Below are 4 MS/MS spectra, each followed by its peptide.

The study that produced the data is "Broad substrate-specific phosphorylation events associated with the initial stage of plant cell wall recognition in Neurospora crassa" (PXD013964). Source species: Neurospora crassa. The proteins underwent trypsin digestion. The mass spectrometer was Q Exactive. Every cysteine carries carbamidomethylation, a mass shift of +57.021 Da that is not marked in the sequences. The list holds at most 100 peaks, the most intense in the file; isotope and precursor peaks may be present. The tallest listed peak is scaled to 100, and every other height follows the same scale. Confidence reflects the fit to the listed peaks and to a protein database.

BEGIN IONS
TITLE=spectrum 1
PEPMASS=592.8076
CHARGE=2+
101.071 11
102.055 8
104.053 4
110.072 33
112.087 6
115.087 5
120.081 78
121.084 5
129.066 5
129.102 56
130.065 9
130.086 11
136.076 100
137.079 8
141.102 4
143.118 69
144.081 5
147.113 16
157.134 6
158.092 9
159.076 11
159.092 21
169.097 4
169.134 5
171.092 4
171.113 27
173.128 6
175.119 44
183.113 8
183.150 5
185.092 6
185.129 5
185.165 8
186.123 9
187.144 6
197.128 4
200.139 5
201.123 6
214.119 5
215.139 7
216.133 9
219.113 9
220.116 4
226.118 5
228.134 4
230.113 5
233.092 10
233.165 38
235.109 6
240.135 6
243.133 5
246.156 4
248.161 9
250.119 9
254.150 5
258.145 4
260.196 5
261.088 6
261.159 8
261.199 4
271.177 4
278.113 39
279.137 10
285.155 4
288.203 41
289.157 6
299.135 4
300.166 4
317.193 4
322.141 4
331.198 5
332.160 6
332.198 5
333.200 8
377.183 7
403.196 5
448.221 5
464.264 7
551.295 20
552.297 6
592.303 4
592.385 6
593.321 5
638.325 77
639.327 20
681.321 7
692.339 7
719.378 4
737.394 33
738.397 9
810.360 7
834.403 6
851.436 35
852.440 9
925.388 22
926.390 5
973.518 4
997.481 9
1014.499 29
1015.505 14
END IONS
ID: AVYNVSSFAAR (prob. 0.99)
Calculated monoisotopic mass: 1183.5986 Da; Bond coverage: 9 of 10; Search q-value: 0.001; Order not shown by the fragments: A1-V2
Peaks accounted for: immonium Y at 136.076, immonium F at 120.081, y6+ at 638.325, a2+ at 143.118, y1+ at 175.119, int. YN at 278.113, y8+ at 851.436, y7+ at 737.394, y9+ at 1014.499, b2+ at 171.113, y5+ at 551.295, y6+ M+1 at 639.327, y9+ M+1 at 1015.505, y1-NH3+ at 158.092, y8+ M+1 at 852.440, y7+ M+1 at 738.397, int. YN-CO at 250.119, int. NV-CO at 186.123, y9-NH3+ at 997.481, int. FA at 219.113, immonium Y M+1 at 137.079, int. VYN at 377.183, y4+ at 464.264, y5+ M+1 at 552.297, y8-NH3+ at 834.403, int. SF at 235.109, immonium R-NH3 at 112.087, b4+ at 448.221, int. NV at 214.119, immonium F M+1 at 121.084, int. SSF at 322.141, y3-NH3+ at 300.166, y2+ at 246.156, y3+ at 317.193, y7-H2O+ at 719.378

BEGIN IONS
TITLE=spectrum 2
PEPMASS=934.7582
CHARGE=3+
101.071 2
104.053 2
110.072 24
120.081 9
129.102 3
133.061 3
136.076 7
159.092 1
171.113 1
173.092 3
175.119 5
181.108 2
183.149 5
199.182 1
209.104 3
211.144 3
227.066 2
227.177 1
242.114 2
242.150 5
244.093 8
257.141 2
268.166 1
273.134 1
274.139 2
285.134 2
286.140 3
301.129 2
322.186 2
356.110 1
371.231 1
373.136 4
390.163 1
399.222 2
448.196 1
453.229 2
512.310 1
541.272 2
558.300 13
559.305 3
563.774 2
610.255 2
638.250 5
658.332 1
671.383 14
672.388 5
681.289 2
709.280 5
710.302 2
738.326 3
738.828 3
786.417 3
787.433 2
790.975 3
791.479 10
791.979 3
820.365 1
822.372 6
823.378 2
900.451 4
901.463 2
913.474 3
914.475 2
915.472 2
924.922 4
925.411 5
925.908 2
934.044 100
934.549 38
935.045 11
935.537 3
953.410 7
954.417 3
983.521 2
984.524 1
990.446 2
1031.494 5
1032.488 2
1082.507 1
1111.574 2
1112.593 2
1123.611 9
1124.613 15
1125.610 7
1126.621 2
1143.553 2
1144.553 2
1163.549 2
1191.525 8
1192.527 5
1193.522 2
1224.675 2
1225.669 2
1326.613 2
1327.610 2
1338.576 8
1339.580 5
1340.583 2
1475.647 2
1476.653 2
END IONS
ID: DQEQHALMPLYHFCMNDLPANTR isolated at M+1 (prob. 0.99)
Calculated monoisotopic mass: 2800.2520 Da; Bond coverage: 16 of 22; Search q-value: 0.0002; Order not shown by the fragments: D1-Q2, Q4-H5, P9-L10, P19-T22
Peaks accounted for: immonium H at 110.072, y6+ at 671.383, y5+ at 558.300, immonium F at 120.081, y10+ at 1191.525, b2+ at 244.093, y11+ at 1338.576, immonium Y at 136.076, b8+ at 953.410, b7+ at 822.372, b6+ at 709.280, a8+ at 925.411, y10+ M+1 at 1192.527, y1+ at 175.119, y6+ M+1 at 672.388, y11+ M+1 at 1339.580, int. PL-CO at 183.149, y9+ at 1031.494, b5+ at 638.250, y8+ at 900.451, y15++ at 924.922, b3+ at 373.136, b8+ M+1 at 954.417, y7+ at 786.417, y12++ at 738.326, int. HA at 209.104, y12++ M+1 at 738.828, int. PL at 211.144, y5+ M+1 at 559.305, b11+ at 1326.613, b7+ M+1 at 823.378, y11+ M+2 at 1340.583, int. HF at 285.134, y5-NH3+ at 541.272, y10+ M+2 at 1193.522, y12+ at 1475.647, a5+ at 610.255, b2-NH3+ at 227.066, y12+ M+1 at 1476.653, int. YH at 301.129, int. HAL at 322.186, b11+ M+1 at 1327.610, b10+ at 1163.549, immonium M at 104.053, y16++ at 990.446, a6+ at 681.289, immonium Q at 101.071, int. HF-CO at 257.141, int. HALM at 453.229, int. HA-CO at 181.108, int. PLYHF at 658.332, int. YH-CO at 273.134, int. YHF at 448.196, y18++ at 1082.507, b3-NH3+ at 356.110

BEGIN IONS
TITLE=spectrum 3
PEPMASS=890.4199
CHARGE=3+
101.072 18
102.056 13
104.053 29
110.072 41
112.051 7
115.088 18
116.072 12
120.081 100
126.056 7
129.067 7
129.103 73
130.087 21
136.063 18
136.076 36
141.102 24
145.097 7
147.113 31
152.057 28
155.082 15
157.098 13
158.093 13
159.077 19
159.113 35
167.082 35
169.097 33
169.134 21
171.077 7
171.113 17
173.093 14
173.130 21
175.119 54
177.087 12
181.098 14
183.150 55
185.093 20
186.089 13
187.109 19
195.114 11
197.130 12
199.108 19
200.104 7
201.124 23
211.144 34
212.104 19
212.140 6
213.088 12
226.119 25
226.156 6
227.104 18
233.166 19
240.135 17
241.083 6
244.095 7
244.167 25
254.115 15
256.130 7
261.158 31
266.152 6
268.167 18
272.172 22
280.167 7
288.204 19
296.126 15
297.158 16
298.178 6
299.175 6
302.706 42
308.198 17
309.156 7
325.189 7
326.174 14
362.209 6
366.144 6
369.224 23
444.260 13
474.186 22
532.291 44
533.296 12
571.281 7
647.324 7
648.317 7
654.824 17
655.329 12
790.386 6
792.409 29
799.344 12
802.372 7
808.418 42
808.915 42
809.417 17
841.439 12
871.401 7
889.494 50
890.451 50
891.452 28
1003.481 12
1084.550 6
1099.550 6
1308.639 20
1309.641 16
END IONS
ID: VVS(+79.97)PSMGEGGAPPLPAHLQDDYPPR isolated at M+2 (prob. 0.85)
Calculated monoisotopic mass: 2666.2200 Da; Bond coverage: 9 of 24; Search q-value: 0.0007; Order not shown by the fragments: V1-S3, P4-A11, P12-L14, P15-H17, L18-D20
Peaks accounted for: y1+ at 175.119, y4+ at 532.291, y14++ at 808.418, y14++ M+1 at 808.915, immonium H at 110.072, immonium Y at 136.076, immonium M at 104.053, int. GAP at 226.119, y3+ at 369.224, y2+ at 272.172, y11+ at 1308.639, b3-H3PO4+ at 268.167, immonium Q at 101.072, y14++ M+2 at 809.417, y11++ at 654.824, int. PPL at 308.198, y11+ M+1 at 1309.641, y1-NH3+ at 158.093, int. GGA at 186.089, immonium E at 102.056, y4+ M+1 at 533.296, y8+ at 1003.481, y11++ M+1 at 655.329, y5+ at 647.324, int. GEG at 244.095, b3+ at 366.144, int. APP at 266.152

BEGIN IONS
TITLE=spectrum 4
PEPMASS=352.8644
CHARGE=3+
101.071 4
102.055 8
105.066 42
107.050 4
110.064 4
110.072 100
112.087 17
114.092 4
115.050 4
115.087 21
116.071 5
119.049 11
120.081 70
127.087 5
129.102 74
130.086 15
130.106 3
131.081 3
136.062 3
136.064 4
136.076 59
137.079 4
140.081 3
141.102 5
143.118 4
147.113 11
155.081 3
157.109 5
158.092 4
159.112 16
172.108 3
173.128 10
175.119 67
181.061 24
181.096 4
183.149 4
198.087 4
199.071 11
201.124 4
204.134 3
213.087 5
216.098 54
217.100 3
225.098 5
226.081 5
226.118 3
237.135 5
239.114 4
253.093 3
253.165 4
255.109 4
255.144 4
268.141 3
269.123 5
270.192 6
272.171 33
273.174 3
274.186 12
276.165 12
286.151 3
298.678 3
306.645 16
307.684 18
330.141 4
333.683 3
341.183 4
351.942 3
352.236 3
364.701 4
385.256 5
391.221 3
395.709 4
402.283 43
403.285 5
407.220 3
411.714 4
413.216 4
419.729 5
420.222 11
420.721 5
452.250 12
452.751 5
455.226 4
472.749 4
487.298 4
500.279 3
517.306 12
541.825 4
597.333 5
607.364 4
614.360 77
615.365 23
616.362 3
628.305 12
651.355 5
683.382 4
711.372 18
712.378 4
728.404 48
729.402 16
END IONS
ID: ISQNPDKVR (prob. 0.99)
Calculated monoisotopic mass: 1055.5724 Da; Bond coverage: 7 of 8; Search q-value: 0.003; Order not shown by the fragments: I1-S2
Peaks accounted for: y5+ at 614.360, y1+ at 175.119, y6+ at 728.404, y3+ at 402.283, y5+ M+1 at 615.365, y5++ at 307.684, y6-NH3+ at 711.372, immonium R-NH3 at 112.087, y6+ M+1 at 729.402, y4+ at 517.306, y2+ at 274.186, y7-NH3++ at 420.222, a2+ at 173.128, y3+ M+1 at 403.285, y7-H2O++ at 419.729, y3-NH3+ at 385.256, y5-NH3+ at 597.333, y1-H2O+ at 157.109, y7-NH3++ M+1 at 420.721, int. PDK at 341.183, y6++ at 364.701, immonium Q at 101.071, int. SQN at 330.141, y1-NH3+ at 158.092, b2+ at 201.124, y6-NH3+ M+1 at 712.378, int. NPDK at 455.226, y5-H2O++ at 298.678, y4-NH3+ at 500.279